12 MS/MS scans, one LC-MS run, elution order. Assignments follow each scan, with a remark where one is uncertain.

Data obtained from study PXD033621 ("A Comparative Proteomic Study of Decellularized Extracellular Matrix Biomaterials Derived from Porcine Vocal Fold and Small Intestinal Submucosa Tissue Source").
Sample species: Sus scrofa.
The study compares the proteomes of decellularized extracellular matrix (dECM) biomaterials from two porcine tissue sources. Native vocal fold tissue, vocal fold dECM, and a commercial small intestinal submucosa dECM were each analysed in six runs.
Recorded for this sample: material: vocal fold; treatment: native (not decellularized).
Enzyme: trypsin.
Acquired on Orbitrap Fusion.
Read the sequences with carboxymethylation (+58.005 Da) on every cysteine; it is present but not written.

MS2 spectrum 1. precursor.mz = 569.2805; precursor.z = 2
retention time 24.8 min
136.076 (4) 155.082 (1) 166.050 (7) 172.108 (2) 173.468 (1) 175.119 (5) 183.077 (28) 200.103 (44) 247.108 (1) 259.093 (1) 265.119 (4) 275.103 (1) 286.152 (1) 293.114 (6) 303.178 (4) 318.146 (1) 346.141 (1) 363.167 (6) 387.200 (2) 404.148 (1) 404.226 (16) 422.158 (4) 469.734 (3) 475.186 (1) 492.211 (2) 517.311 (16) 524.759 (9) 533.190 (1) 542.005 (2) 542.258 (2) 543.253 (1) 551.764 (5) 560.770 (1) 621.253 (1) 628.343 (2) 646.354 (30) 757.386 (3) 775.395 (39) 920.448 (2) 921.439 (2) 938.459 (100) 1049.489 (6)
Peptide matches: {"AQYEEITQR": 0.99}
Bond coverage: 7 of 8 | Observed mass: 1136.546 Da
Ion assignments: 136.076 imm Y | 172.108 a2 | 175.119 y1 | 183.077 b2-17 | 200.103 b2 | 259.093 int(EE) | 265.119 int(YE-28) | 275.103 int(YE-18) | 286.152 y2-17 | 293.114 int(YE) | 303.178 y2 | 346.141 b3-17 | 363.167 b3 | 387.200 y3-17 | 404.148 int(YEE-18) | 404.226 y3 | 422.158 int(YEE) | 469.734 y7^2 | 475.186 b4-17 | 492.211 b4 | 517.311 y4 | 524.759 y8-18^2 | 560.770 p-17^2 | 621.253 b5 | 628.343 y5-18 | 646.354 y5 | 757.386 y6-18 | 775.395 y6 | 920.448 y7-18 | 921.439 y7-17 | 938.459 y7 | 1049.489 y8-17

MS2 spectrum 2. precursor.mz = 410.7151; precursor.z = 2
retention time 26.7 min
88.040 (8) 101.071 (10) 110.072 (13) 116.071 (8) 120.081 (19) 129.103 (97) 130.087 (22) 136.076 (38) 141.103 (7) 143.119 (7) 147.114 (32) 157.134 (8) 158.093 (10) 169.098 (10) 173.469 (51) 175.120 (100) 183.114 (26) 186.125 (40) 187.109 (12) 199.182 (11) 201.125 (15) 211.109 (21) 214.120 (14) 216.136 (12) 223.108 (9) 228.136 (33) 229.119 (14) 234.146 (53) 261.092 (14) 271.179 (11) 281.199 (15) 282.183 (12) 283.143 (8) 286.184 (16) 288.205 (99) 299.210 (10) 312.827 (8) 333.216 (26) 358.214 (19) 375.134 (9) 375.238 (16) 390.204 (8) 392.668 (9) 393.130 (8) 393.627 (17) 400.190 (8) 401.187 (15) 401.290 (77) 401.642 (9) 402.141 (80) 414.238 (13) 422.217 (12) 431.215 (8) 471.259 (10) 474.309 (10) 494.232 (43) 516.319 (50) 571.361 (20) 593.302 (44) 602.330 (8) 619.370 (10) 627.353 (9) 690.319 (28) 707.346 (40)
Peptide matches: {"LNVCVSK": 0.99}
Bond coverage: 6 of 6 | Observed mass: 819.416 Da
Ion assignments: 129.103 y1-18 | 130.087 y1-17 | 147.114 y1 | 211.109 b2-17 | 216.136 y2-18 | 228.136 b2 | 234.146 y2 | 299.210 a3 | 333.216 y3 | 375.134 int(NVC) | 494.232 y4 | 593.302 y5 | 690.319 y6-17 | 707.346 y6
Apparently also in the isolation window: GKLDGNQDLIR, 3+, precursor 410.23. Ions: 175.120 y1 | 186.125 b2 | 288.205 y2 | 401.290 y3 | 414.238 b4 | 471.259 b5 | 516.319 y4

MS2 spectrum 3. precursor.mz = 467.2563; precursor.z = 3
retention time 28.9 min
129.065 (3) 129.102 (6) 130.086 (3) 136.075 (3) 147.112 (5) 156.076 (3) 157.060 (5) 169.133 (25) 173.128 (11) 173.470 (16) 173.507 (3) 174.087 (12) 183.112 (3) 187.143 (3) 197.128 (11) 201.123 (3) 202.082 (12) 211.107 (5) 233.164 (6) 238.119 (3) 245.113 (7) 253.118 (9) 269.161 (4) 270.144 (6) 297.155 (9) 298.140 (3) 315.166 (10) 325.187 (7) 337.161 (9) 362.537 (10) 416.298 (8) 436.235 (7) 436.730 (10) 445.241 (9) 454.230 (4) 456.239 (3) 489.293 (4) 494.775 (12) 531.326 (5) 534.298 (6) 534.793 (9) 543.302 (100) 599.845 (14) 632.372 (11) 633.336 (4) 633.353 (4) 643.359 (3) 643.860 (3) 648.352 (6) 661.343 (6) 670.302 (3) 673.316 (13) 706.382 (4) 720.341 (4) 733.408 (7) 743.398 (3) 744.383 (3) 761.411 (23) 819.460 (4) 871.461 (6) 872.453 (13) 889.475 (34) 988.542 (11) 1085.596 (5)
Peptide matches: {"NSLPVQETDRLK": 0.99}
Bond coverage: 10 of 11 | Observed mass: 1398.747 Da
Ion assignments: 129.102 y1-18 | 130.086 y1-17 | 147.112 y1 | 169.133 int(PV-28) | 173.128 int(SL-28) | 174.087 a2 | 183.112 int(SL-18) | 197.128 int(PV) | 201.123 int(SL) | 202.082 b2 | 297.155 b3-18 | 298.140 b3-17 | 315.166 b3 | 325.187 int(PVQ) | 362.537 y9^3 | 416.298 y3 | 436.235 y7-18^2 | 436.730 y7-17^2 | 445.241 y7^2 | 454.230 int(PVQE) | 494.775 y8^2 | 531.326 y4 | 534.298 y9-18^2 | 534.793 y9-17^2 | 543.302 y9^2 | 599.845 y10^2 | 632.372 y5 | 643.359 y11^2 | 643.860 y11^2+i | 670.302 int(PVQETD) | 743.398 y6-18 | 744.383 y6-17 | 761.411 y6 | 871.461 y7-18 | 872.453 y7-17 | 889.475 y7 | 988.542 y8 | 1085.596 y9

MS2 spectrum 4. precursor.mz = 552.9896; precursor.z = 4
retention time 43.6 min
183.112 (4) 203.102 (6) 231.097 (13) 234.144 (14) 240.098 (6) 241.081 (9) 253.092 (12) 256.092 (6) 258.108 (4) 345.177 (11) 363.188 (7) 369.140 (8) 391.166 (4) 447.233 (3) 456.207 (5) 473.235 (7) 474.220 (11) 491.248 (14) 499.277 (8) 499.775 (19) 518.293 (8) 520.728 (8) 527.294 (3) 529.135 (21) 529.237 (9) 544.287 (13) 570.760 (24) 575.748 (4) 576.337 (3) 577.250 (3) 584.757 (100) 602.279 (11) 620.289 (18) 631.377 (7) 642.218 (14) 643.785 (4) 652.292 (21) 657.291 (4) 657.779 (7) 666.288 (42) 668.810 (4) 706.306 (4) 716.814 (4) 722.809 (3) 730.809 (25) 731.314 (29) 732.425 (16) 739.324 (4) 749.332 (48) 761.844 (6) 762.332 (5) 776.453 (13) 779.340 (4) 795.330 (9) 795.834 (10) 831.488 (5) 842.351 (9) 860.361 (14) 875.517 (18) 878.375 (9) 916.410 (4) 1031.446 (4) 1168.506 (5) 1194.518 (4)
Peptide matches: {"HDCDLLREQYEEEQESK": 0.99}
Bond coverage: 12 of 16 | Observed mass: 2207.929 Da
Ion assignments: 234.144 y2 | 240.098 int(EQ-18) | 253.092 b2 | 258.108 int(EQ) | 345.177 y3-18 | 363.188 y3 | 456.207 b7^2 | 473.235 y4-18 | 474.220 y4-17 | 491.248 y4 | 520.728 b8^2 | 527.294 int(LREQ) | 529.135 b4 | 575.748 b9-18^2 | 584.757 b9^2 | 602.279 y5-18 | 620.289 y5 | 642.218 b5 | 657.779 b10-17^2 | 666.288 b10^2 | 730.809 b11^2 | 731.314 y6-18 | 749.332 y6 | 795.330 b12^2 | 795.834 b12^2+i | 860.361 y7-18 | 878.375 y7 | 1168.506 b9
Apparently also in the isolation window: GSEVTITIER, 2+, precursor 552.80. Ions: 518.293 y4 | 631.377 y5 | 732.425 y6 | 831.488 y7

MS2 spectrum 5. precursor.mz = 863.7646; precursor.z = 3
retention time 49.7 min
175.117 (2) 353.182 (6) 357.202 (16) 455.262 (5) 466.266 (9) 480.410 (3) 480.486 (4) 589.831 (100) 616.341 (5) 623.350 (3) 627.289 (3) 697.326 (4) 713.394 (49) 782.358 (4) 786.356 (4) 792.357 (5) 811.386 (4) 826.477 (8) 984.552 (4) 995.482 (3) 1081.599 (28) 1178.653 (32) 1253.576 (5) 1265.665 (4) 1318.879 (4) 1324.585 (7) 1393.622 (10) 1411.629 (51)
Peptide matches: {"KPGTAPAQDEEEASPPSALPPGLSSR": 0.90}
Bond coverage: 12 of 25 | Observed mass: 2588.272 Da
Ion assignments: 175.117 y1 | 353.182 int(ASPP) | 357.202 y7^2 | 455.262 b5 | 466.266 int(PPSAL) | 589.831 y12^2 | 616.341 y6 | 623.350 b7 | 627.289 b12^2 | 697.326 b14-18^2 | 713.394 y7 | 826.477 y8 | 984.552 y10 | 995.482 b10 | 1081.599 y11 | 1178.653 y12 | 1253.576 b12 | 1265.665 y13 | 1324.585 b13 | 1393.622 b14-18 | 1411.629 b14

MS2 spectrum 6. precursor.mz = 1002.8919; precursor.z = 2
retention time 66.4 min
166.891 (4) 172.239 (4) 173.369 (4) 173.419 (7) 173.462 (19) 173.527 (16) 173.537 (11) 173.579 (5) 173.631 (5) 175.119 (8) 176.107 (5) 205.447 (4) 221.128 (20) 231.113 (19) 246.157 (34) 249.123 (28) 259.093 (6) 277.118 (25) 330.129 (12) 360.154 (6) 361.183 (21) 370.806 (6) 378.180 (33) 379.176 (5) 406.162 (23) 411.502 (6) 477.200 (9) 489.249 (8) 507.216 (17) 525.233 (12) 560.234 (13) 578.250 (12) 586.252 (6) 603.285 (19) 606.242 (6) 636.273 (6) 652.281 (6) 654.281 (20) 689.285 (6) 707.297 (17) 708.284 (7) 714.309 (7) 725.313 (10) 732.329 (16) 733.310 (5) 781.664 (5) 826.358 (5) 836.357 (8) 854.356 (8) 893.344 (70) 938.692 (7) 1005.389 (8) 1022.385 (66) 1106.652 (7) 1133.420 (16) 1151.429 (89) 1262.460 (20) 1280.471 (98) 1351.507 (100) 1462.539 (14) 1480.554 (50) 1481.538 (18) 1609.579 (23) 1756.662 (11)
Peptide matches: {"FTFEEAEEECENQDAR": 0.99}
Bond coverage: 13 of 15 | Observed mass: 2003.769 Da
Ion assignments: 175.119 y1 | 221.128 a2 | 231.113 b2-18 | 246.157 y2 | 249.123 b2 | 259.093 int(EE) | 277.118 int(FE) | 330.129 int(EEA) | 361.183 y3 | 378.180 b3-18 | 406.162 int(FEE) | 477.200 int(FEEA) | 525.233 b4 | 586.252 y5-17 | 603.285 y5 | 636.273 b5-18 | 654.281 b5 | 707.297 b6-18 | 725.313 b6 | 732.329 y6 | 826.358 a7 | 854.356 b7 | 893.344 y7 | 1022.385 y8 | 1133.420 y9-18 | 1151.429 y9 | 1262.460 y10-18 | 1280.471 y10 | 1351.507 y11 | 1462.539 y12-18 | 1480.554 y12 | 1609.579 y13 | 1756.662 y14

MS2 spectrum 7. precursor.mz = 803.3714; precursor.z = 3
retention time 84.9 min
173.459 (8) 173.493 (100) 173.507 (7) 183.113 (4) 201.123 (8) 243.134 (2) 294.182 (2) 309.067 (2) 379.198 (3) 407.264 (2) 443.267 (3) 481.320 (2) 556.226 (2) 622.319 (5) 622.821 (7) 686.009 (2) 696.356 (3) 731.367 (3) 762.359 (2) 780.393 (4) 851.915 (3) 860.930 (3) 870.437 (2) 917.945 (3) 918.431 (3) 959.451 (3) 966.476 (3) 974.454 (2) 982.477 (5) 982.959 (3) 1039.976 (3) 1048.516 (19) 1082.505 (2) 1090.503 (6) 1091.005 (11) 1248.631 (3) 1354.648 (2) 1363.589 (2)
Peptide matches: {"EVTDEDLNNHFNSLGSNDLKF": 0.90}
Bond coverage: 7 of 20 | Observed mass: 2407.092 Da
Ion assignments: 201.123 a2 | 294.182 y2 | 407.264 y3 | 556.226 b5-18 | 780.393 y7 | 851.915 y15-17^2 | 917.945 y16^2 | 982.477 y17^2 | 1039.976 y18^2 | 1090.503 y19^2 | 1091.005 y19^2+i

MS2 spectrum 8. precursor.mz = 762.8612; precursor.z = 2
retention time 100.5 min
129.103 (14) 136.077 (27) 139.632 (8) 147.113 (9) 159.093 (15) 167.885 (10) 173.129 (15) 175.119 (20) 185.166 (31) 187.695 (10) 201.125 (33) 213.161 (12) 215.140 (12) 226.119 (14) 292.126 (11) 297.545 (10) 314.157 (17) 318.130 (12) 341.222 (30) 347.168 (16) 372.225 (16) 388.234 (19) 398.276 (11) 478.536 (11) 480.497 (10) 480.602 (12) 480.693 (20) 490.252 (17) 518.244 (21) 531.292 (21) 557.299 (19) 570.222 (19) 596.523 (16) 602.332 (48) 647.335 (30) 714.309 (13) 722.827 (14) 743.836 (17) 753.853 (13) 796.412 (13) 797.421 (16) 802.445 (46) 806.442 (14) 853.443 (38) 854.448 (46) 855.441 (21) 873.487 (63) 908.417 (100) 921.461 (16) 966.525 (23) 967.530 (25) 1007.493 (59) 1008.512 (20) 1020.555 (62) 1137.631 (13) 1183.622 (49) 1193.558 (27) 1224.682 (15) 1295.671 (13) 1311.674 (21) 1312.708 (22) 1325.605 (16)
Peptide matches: {"VTMWVFEEDVGGR": 0.99}
Bond coverage: 6 of 12 | Observed mass: 1523.708 Da
Ion assignments: 159.093 imm W | 173.129 a2 | 175.119 y1 | 201.125 b2 | 314.157 b3-18 | 388.234 y4 | 490.252 a4 | 518.244 b4 | 753.853 p-18^2 | 908.417 y8 | 1007.493 y9 | 1193.558 y10

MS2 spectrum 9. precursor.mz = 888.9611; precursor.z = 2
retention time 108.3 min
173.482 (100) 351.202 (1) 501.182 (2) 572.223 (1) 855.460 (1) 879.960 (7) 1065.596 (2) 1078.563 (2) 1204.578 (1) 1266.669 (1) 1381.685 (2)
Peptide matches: {"QPAVDGGSPILGYFIDK": 0.90}
Bond coverage: 4 of 16 | Observed mass: 1775.908 Da
Ion assignments: 855.460 y7 | 879.960 p-18^2 | 1065.596 y9 | 1266.669 y12 | 1381.685 y13

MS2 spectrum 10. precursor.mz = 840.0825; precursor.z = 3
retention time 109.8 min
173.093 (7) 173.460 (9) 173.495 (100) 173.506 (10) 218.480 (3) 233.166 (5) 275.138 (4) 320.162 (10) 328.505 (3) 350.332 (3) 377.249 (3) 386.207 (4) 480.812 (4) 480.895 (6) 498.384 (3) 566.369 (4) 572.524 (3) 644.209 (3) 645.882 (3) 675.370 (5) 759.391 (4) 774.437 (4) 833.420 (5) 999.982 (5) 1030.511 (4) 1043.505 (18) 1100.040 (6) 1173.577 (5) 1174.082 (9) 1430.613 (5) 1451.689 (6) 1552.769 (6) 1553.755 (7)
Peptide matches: {"TAFISDFAITADENTFVGDIKDK": 0.90}
Bond coverage: 9 of 22 | Observed mass: 2517.226 Da
Ion assignments: 173.093 b2 | 320.162 b3 | 675.370 y6 | 774.437 y7 | 833.420 y15^2 | 999.982 y18^2 | 1043.505 y19^2 | 1100.040 y20^2 | 1173.577 y21^2 | 1174.082 y21^2+i | 1451.689 y13 | 1552.769 y14

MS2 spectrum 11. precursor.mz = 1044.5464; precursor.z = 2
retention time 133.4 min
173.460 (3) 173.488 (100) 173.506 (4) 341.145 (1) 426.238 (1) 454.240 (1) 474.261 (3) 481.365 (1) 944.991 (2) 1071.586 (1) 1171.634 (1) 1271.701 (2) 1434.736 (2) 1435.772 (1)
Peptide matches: {"SLPGDAIYTVIENLQPETK": 0.60, "another sequence or form": 0.40}
Observed mass: 2087.078 Da
Ion assignments: 474.261 y4 | 1071.586 y9 | 1271.701 y11 | 1434.736 y12

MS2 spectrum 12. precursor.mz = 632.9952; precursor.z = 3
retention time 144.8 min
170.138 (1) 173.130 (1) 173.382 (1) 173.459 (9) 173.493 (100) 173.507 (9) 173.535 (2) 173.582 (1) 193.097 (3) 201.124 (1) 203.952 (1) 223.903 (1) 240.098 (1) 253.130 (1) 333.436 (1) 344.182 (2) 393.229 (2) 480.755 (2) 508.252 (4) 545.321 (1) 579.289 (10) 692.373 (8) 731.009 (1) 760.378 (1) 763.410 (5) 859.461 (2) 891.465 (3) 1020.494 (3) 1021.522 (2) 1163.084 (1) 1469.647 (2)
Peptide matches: {"GYTELLTVEQALADFAR": 0.90}
Bond coverage: 6 of 16 | Observed mass: 1895.964 Da
Ion assignments: 193.097 a2 | 344.182 int(TEL) | 393.229 y3 | 508.252 y4 | 579.289 y5 | 692.373 y6 | 763.410 y7 | 859.461 b8-18 | 891.465 y8